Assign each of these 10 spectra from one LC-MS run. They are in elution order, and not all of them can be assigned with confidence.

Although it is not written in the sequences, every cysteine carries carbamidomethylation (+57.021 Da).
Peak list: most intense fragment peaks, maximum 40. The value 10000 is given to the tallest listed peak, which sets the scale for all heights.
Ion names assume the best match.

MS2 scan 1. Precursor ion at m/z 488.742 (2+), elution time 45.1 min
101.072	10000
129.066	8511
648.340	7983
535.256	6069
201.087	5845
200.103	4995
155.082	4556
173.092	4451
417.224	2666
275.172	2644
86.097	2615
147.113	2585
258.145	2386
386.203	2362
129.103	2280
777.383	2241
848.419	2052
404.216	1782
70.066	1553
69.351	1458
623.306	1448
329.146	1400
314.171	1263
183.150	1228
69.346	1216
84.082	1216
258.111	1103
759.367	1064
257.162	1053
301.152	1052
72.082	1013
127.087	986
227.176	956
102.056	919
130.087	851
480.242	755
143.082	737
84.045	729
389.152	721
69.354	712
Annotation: 147.113 [y1 +K]; 275.172 [y2 +Q]; 404.216 [y3 +Q(+0.98)]; 535.256 [y4 +M]; 648.340 [y5 +L]; 777.383 [y6 +E]; 848.419 [y7 +A]; 129.066 [b2 +GA]; 200.103 [b3 +A]; 329.146 [b4 +E]; 129.103 [y1-H2O]; 130.087 [y1-NH3]; 257.162 [y2-H2O]; 258.145 [y2-NH3]; 386.203 [y3-H2O]; 759.367 [y6-H2O]; 101.072 [a2]; 301.152 [a4]; 143.082 [internal-AA]; 173.092 [internal-AE-CO]; 201.087 [internal-AE]; 258.111 [internal-Q(+0.98)Q]; 314.171 [internal-AEL]; 389.152 [internal-MQ(+0.98)Q]; 84.045 [imm. E-H2O]; 84.082 [imm. K-NH3]; 86.097 [imm. L/I]; 102.056 [imm. E]
Peptide candidates:
#1 GAAELMQ(+0.98)QK [very strong, 99%]

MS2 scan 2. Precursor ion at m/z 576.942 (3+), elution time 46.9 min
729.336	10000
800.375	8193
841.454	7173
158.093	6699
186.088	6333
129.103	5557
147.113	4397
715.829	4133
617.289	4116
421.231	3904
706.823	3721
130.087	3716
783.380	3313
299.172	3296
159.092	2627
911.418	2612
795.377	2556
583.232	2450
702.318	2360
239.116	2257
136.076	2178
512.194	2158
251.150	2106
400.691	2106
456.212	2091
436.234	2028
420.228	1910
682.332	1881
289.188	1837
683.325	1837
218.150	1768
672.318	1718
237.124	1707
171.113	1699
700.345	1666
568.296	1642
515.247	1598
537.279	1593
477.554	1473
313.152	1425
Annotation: 147.113 [y1 +K]; 218.150 [y2 +A]; 289.188 [y3 +A]; 420.228 [y4 +M]; 672.318 [y6 +S(+27.99)H]; 729.336 [y7 +G]; 800.375 [y8 +A]; 400.691 [y8++]; 515.247 [y10++ +TQ]; 715.829 [y13++ +HTY]; 477.554 [y13+++]; 186.088 [b2 +NA]; 299.172 [b3 +I]; 436.234 [b4 +H]; 537.279 [b5 +T]; 700.345 [b6 +Y]; 129.103 [y1-H2O]; 130.087 [y1-NH3]; 456.212 [y9-NH3++]; 706.823 [y13-H2O++]; 682.332 [b6-H2O]; 683.325 [b6-NH3]; 783.380 [b7-H2O]; 158.093 [a2]; 239.116 [internal-HT]; 251.150 [internal-IH]; 136.076 [imm. Y]
Peptide candidates:
#1 NAIHTYTQAGS(+27.99)HMAAK [strong, 85%]

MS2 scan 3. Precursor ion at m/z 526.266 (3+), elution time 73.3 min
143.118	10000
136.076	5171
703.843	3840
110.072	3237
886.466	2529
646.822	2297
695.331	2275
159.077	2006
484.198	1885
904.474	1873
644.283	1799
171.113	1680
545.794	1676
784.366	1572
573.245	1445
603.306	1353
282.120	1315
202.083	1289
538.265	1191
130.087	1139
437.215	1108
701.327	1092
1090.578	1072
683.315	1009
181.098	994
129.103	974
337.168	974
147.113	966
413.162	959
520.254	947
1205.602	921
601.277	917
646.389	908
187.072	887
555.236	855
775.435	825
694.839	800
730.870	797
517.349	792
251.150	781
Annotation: 147.113 [y1 +K]; 517.349 [y4 +TLR]; 646.389 [y5 +E]; 775.435 [y6 +E]; 904.474 [y7 +T(+27.99)]; 1090.578 [y9 +SV]; 545.794 [y9++]; 1205.602 [y10 +D]; 603.306 [y10++]; 646.822 [y11++ +S]; 703.843 [y12++ +N]; 171.113 [b2 +GL]; 129.103 [y1-H2O]; 130.087 [y1-NH3]; 886.466 [y7-H2O]; 694.839 [y12-H2O++]; 695.331 [y12-NH3++]; 143.118 [a2]; 202.083 [internal-NS]
Peptide candidates:
#1 GLNSDSVT(+27.99)EETLRK [strong, 90%]

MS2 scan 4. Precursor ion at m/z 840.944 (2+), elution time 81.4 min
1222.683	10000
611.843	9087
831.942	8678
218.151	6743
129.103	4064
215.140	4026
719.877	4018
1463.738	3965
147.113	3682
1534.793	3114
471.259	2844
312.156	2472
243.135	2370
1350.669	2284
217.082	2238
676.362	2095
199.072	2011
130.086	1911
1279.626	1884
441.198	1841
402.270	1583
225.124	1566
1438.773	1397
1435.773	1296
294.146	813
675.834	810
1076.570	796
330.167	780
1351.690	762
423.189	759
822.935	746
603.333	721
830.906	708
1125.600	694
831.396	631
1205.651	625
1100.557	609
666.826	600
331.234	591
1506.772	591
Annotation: 147.113 [y1 +K]; 218.151 [y2 +A]; 331.234 [y3 +I]; 402.270 [y4 +A]; 1222.683 [y11]; 611.843 [y11++]; 676.362 [y12++ +E]; 1438.773 [y13 +S]; 719.877 [y13++]; 243.135 [b2 +EL]; 330.167 [b3 +S]; 1279.626 [b11]; 1350.669 [b12 +A]; 675.834 [b12++]; 1463.738 [b13 +I]; 1534.793 [b14 +A]; 129.103 [y1-H2O]; 130.086 [y1-NH3]; 1205.651 [y11-NH3]; 603.333 [y11-NH3++]; 225.124 [b2-H2O]; 312.156 [b3-H2O]; 441.198 [b4-H2O]; 666.826 [b12-H2O++]; 215.140 [a2]; 831.942 [precursor-H2O++]; 199.072 [internal-SE-H2O]; 217.082 [internal-SE]
Peptide candidates:
#1 ELSEP(+15.99)SSTRIYAIAK [weak, 60%]

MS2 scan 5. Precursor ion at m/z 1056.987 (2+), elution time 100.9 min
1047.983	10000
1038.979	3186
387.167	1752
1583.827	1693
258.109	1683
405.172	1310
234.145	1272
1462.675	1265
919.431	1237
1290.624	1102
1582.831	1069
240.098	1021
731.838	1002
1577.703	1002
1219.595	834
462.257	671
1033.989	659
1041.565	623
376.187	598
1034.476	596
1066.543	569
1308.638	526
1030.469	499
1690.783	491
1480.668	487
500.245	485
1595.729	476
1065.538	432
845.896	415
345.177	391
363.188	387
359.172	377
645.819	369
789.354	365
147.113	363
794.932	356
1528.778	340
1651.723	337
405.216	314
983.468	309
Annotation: 147.113 [y1 +K]; 234.145 [y2 +S]; 363.188 [y3 +E]; 462.257 [y4 +V]; 1308.638 [y10]; 258.109 [b2 +EQ]; 1651.723 [b13]; 345.177 [y3-H2O]; 1219.595 [y9-H2O]; 1290.624 [y10-H2O]; 645.819 [y10-H2O++]; 1462.675 [y12-H2O]; 731.838 [y12-H2O++]; 1577.703 [y13-H2O]; 789.354 [y13-H2O++]; 1690.783 [y14-H2O]; 845.896 [y14-H2O++]; 919.431 [y15-H2O++]; 983.468 [y16-H2O++]; 240.098 [b2-H2O]; 387.167 [b3-H2O]; 1047.983 [precursor-H2O++]; 359.172 [internal-AWT]; 376.187 [internal-FLD]
Peptide candidates:
#1 EQFLDGDAWTNRW(+31.99)VESK [moderate, 65%]
#2 EQFLDGDAW(+31.99)TNRWVESK [very weak, 20%]
Localization is not certain.

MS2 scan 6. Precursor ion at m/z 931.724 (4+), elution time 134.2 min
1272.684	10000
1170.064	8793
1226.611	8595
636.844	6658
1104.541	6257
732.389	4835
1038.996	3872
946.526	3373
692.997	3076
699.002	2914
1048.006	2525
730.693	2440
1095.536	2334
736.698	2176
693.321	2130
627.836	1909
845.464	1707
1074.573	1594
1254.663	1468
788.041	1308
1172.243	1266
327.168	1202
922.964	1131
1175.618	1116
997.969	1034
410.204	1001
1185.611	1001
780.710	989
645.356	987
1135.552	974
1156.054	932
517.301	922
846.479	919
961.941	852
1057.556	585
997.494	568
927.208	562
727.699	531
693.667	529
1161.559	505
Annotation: none made
Peptide candidates: unknown

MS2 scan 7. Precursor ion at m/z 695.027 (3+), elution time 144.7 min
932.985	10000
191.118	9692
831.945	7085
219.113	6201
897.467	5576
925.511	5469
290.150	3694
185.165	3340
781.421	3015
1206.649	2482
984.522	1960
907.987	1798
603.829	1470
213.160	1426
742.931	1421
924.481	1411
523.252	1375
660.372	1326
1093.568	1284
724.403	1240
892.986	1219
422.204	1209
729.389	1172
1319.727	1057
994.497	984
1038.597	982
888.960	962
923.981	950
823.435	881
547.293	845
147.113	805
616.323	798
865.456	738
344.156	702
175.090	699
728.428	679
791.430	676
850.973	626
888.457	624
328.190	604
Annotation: 147.113 [y1 +K]; 422.204 [y3 +GW(+31.99)]; 523.252 [y4 +T]; 865.456 [y7 +RSV]; 994.497 [y8 +E]; 1093.568 [y9 +V]; 1206.649 [y10 +L]; 603.829 [y10++]; 1319.727 [y11 +I]; 660.372 [y11++]; 724.403 [y12++ +Q]; 781.421 [y13++ +N]; 831.945 [y14++ +T]; 897.467 [y15++ +M]; 932.985 [y16++ +A]; 219.113 [b2 +AF]; 290.150 [b3 +A]; 823.435 [y14-NH3++]; 888.457 [y15-H2O++]; 888.960 [y15-NH3++]; 923.981 [y16-H2O++]; 191.118 [a2]; 185.165 [internal-LV-CO]; 213.160 [internal-LV]; 344.156 [internal-TNQ]; 924.481 [y16-H2O++ M+1]
Peptide candidates:
#1 AFAMTNQILVERSVTGW(+31.99)K [strong, 90%]

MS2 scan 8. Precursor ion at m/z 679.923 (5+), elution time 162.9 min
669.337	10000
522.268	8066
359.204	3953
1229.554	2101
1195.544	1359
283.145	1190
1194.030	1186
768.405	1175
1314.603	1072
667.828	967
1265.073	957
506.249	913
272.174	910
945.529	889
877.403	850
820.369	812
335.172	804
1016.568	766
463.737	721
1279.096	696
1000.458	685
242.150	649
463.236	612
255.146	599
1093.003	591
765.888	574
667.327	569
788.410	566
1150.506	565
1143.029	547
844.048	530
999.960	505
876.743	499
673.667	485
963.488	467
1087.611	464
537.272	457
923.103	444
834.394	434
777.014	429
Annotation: 272.174 [y2 +PR]; 359.204 [y3 +S]; 522.268 [y4 +Y]; 669.337 [y5 +F]; 335.172 [y5++]; 768.405 [y6 +V]; 242.150 [b3 +VAA]; 1314.603 [b22++]; 876.743 [b22+++]; 255.146 [y2-NH3]
Peptide candidates:
#1 VAASDW(+31.99)TFLHCLPRKPEEVDDEVFYSPR [very weak, 30%]

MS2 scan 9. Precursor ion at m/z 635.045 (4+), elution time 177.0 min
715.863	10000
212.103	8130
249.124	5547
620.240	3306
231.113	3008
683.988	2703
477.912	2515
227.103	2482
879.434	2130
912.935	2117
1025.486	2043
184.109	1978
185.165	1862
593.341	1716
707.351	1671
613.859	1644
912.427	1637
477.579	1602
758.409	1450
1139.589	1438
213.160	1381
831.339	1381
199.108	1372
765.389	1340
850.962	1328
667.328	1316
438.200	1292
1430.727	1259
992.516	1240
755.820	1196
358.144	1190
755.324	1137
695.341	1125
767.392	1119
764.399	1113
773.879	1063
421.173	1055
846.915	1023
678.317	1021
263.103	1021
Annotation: 593.341 [y5]; 765.389 [y7 +GN(+0.98)]; 879.434 [y8 +N]; 992.516 [y9 +L]; 1139.589 [y10 +F]; 667.328 [y12++ +GH]; 1430.727 [y13 +P]; 715.863 [y13++]; 477.579 [y13+++]; 846.915 [y15++ +FD]; 912.427 [y16++ +M]; 1025.486 [y18++ +PE]; 683.988 [y18+++]; 707.351 [y13-NH3++]; 249.124 [a2]; 184.109 [internal-PN-CO]; 199.108 [internal-PE-CO]; 212.103 [internal-PN]; 227.103 [internal-PE]; 263.103 [internal-FD]; 358.144 [internal-PEM]; 438.200 [internal-PNPE]; 620.240 [internal-PEMFD]; 477.912 [y13+++ M+1]; 912.935 [y16++ M+1]
Peptide candidates:
#1 EFPNPEMFDPGHFLNGN(+0.98)GNFKK [moderate, 65%]
#2 EFPNPEMFDPGHFLN(+0.98)GNGNFKK [very weak, 20%]
Localization is not certain.

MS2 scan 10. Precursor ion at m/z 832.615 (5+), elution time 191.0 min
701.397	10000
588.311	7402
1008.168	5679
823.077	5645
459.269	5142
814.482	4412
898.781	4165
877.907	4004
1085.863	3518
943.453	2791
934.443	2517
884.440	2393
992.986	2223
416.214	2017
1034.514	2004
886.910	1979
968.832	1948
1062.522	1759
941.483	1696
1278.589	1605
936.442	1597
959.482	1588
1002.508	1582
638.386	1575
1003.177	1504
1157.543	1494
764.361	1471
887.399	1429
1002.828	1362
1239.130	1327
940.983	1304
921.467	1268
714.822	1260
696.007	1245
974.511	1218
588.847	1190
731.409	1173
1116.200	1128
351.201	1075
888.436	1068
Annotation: none made
Peptide candidates: unassigned

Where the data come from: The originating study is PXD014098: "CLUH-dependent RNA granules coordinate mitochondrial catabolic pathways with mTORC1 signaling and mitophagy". The sample is from Mus musculus. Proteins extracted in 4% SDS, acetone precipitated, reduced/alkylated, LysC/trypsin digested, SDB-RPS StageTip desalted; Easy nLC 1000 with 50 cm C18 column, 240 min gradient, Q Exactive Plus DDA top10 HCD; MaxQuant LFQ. Experimental condition: material: primary hepatocytes; genotype: liver-specific Cluh knockout. Digestion was done with trypsin. The technique used to fragment the peptides was HCD.